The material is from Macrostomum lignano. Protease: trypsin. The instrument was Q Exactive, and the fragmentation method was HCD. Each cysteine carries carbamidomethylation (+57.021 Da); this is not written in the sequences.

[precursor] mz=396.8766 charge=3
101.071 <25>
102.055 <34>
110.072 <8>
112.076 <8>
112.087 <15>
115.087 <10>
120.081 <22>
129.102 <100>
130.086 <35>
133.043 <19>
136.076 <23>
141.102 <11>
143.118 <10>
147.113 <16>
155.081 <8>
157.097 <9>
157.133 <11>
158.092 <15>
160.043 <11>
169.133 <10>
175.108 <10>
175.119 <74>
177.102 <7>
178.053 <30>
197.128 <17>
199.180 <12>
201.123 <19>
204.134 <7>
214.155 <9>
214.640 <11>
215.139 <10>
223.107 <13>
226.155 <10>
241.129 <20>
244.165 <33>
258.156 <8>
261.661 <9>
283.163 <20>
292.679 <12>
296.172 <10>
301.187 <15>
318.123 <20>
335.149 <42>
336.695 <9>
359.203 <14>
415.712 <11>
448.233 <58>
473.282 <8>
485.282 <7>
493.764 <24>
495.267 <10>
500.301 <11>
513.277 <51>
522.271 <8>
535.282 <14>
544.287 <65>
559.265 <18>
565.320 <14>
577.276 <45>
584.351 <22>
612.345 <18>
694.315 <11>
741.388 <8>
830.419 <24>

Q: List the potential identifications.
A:
1. TTRPGVELCR (prob. 99%)

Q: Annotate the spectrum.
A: 102.055 is immonium E, 112.087 is immonium R-NH3, 129.102 is internal GV-CO, 133.043 is immonium C(cam), 155.081 is internal PG, 157.097 is internal GV, 158.092 is y1-NH3, 175.108 is a2, 175.119 is y1, 258.156 is internal TR, 318.123 is y2-NH3, 335.149 is y2, 359.203 is b3, 415.712 is y7^2+, 448.233 is y3, 485.282 is a5, 493.764 is y8^2+, 495.267 is b5-H2O, 513.277 is b5, 535.282 is y9-H2O^2+, 544.287 is y9^2+, 559.265 is y4-H2O, 577.276 is y4, 584.351 is a6, 612.345 is b6, 741.388 is b7, 830.419 is y7

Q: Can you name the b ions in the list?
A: b3, b5, b6 and b7.